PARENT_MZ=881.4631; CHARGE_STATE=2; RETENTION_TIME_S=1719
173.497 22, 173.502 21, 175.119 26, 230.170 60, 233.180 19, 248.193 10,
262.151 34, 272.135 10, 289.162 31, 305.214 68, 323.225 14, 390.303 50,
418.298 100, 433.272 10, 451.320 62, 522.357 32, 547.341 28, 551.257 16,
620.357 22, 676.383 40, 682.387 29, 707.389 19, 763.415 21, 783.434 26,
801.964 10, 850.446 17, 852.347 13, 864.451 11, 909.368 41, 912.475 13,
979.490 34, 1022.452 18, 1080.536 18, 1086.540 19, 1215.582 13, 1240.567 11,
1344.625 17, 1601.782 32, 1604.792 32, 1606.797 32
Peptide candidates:
* [+304.2071]-IEESSETC[+57.0215]AK[+304.2071] (99%)
Chemical formula: C61[13C]14H126N14[15N]4O27S | Monoisotopic mass: 1760.9112 Da | Backbone bonds with an ion: 9 of 9 | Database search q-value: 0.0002
Ions assigned: y1 = 451.320; y2 = 522.357; y3 = 682.387; y4 = 783.434; y5 = 912.475; y7 = 1086.540; y8 = 1215.582; y9 = 1344.625; b1 = 418.298; b2 = 547.341; b3 = 676.383; b4 = 763.415; b5 = 850.446; b6 = 979.490; b7 = 1080.536; b8 = 1240.567; a1 = 390.303; intact tag = 305.214

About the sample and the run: Organism(s): Rattus norvegicus. Experimental condition: material: whole brain. Cleavage enzyme: trypsin. The fragmentation method was HCD, and the measurements were made on Orbitrap Fusion.